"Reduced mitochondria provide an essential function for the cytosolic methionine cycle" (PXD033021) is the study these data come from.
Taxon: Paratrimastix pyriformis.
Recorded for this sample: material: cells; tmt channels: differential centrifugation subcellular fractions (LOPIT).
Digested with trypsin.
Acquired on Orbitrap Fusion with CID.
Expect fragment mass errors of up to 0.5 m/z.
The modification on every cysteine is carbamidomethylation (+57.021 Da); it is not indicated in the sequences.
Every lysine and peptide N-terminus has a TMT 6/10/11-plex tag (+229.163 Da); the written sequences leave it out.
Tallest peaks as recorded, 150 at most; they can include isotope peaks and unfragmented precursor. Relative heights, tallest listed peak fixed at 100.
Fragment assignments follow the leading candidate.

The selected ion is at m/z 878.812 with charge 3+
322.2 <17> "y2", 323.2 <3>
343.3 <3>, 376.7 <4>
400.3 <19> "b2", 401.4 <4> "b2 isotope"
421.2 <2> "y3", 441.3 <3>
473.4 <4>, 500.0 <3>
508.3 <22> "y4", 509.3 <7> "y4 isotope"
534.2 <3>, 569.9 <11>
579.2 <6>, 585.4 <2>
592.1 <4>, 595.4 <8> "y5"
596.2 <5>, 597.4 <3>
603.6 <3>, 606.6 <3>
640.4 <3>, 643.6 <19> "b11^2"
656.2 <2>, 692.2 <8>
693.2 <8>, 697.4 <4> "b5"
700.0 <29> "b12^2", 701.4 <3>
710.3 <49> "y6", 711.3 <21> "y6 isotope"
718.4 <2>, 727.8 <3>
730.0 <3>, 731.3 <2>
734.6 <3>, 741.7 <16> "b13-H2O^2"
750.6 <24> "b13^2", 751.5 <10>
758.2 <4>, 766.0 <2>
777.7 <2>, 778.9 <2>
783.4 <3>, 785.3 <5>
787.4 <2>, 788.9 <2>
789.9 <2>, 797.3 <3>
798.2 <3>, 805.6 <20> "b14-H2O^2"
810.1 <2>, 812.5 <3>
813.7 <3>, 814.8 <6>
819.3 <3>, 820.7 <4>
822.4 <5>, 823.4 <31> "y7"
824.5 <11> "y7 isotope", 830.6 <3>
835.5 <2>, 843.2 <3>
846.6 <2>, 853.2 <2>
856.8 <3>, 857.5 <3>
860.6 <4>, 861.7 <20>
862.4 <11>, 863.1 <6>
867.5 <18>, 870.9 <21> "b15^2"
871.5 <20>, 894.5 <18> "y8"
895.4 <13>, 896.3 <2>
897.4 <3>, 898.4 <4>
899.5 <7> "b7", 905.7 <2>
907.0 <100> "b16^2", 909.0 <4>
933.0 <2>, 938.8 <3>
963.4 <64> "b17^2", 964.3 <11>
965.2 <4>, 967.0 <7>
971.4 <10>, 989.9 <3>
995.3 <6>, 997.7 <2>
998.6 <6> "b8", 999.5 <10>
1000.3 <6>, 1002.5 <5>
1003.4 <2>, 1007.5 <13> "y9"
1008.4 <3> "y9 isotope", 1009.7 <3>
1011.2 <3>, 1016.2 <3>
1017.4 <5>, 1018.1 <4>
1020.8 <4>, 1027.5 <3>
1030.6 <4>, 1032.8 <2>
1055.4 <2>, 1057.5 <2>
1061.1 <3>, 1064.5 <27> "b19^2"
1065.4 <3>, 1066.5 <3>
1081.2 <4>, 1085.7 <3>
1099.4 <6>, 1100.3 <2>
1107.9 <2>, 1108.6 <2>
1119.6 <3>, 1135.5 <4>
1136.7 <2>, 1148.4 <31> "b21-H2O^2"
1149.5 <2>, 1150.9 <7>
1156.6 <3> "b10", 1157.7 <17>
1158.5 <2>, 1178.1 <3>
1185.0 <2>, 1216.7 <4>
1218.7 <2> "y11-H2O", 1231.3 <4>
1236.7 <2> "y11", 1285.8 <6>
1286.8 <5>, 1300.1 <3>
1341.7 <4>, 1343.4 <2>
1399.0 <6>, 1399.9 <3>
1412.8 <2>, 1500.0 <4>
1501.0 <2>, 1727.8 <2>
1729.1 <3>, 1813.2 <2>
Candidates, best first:
#1 AVPVTSDVSAELTQLAIN(+0.98)SSVFR (confidence 95%)
PTMs: deamidation on N18 | Calculated mass: 2633.4115 Da | Bond coverage: 16 of 22 | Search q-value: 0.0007 | Source protein: Hydrolase (PAPYR_5102, A0ABQ8UNH1) | Location: 10-32 | Taxon: Paratrimastix pyriformis | Measured neutral mass: 2633.414 Da | Residues the ladder does not order: A1-V2, P3-T5, S6-D7, S9-A10, F22-R23